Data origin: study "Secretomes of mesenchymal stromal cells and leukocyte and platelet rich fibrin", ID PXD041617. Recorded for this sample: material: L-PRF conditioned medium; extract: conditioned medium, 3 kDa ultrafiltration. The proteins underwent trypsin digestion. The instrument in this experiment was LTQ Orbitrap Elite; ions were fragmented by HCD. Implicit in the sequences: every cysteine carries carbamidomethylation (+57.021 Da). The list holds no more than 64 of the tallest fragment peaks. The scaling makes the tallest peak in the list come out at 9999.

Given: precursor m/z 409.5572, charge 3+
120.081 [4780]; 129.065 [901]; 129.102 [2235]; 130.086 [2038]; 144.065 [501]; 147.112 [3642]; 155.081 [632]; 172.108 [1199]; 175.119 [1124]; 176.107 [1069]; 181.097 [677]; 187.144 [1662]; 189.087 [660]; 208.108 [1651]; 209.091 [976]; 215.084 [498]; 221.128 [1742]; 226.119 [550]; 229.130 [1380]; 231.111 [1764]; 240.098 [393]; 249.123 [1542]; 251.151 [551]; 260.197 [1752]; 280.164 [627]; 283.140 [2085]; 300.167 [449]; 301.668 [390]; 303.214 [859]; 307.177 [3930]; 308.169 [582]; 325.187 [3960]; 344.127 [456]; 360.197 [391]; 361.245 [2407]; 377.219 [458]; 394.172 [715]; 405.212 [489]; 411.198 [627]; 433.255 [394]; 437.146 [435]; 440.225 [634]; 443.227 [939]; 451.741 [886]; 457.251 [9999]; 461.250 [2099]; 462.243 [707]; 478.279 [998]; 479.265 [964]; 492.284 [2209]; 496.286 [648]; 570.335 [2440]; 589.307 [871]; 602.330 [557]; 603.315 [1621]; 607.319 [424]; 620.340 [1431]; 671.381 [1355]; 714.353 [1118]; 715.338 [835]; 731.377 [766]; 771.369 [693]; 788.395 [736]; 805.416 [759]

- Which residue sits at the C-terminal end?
  K, that is, lysine.

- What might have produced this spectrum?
  QPVPGQQMTLK
P(correct): 0.99

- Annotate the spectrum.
  129.102: y1-18, 130.086: y1-17, 147.112: y1, 155.081: internal PG, 208.108: b2-18, 209.091: b2-17, 226.119: b2, 260.197: y2, 283.140: internal PGQ, 301.668: y5-18^2, 307.177: b3-18, 325.187: b3, 361.245: y3, 405.212: b4-17, 411.198: internal PGQQ, 443.227: y8-17^2, 451.741: y8^2, 461.250: b5-18, 479.265: b5, 492.284: y4, 589.307: b6-18, 602.330: y5-18, 603.315: y5-17, 607.319: b6, 620.340: y5, 731.377: y6-17, 788.395: y7-17, 805.416: y7